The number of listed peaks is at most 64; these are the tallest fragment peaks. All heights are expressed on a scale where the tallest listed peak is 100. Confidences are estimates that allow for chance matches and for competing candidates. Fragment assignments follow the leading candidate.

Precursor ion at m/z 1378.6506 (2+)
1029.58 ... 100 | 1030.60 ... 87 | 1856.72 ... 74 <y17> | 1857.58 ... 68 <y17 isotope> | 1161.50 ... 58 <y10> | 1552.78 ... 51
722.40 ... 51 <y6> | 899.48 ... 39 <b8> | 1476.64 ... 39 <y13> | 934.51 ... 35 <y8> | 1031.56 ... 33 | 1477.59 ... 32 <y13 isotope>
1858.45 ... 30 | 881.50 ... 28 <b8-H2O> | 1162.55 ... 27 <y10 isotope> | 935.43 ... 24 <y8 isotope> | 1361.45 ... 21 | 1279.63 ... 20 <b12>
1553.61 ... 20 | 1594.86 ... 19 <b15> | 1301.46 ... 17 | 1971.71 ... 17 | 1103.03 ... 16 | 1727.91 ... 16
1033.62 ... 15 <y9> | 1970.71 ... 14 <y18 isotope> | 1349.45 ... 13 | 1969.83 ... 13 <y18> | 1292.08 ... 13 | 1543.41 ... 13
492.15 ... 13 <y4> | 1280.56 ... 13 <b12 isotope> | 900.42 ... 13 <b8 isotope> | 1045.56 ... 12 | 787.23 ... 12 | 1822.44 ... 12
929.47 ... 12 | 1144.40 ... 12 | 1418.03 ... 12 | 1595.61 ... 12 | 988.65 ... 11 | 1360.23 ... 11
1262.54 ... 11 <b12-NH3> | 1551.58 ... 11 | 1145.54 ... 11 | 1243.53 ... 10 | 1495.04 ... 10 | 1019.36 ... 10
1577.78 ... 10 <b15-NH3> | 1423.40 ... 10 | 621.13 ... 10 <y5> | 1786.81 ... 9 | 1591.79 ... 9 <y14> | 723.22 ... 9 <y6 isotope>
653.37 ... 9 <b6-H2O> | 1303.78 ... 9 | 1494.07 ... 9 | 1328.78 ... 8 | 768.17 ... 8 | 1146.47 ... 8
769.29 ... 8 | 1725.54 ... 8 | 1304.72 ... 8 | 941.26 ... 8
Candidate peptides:
1) EGVQKEDIPPADLSDQVPDTESETR via the M+1 peak - 0.75
2) EGVQKEDIPPADLSDQ(deam)VPDTESETR - 0.10
Protein: Complement C3 (C3, P01024)

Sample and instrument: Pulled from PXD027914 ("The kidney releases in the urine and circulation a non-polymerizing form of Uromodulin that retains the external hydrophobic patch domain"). Origin (species): Homo sapiens. Conditions of this sample: method: Orbitrap Fusion Lumos, trypsin digest, CID. The sample was digested using trypsin. The fragments were produced by CID. MS2 resolution: low (0.5 m/z tolerance).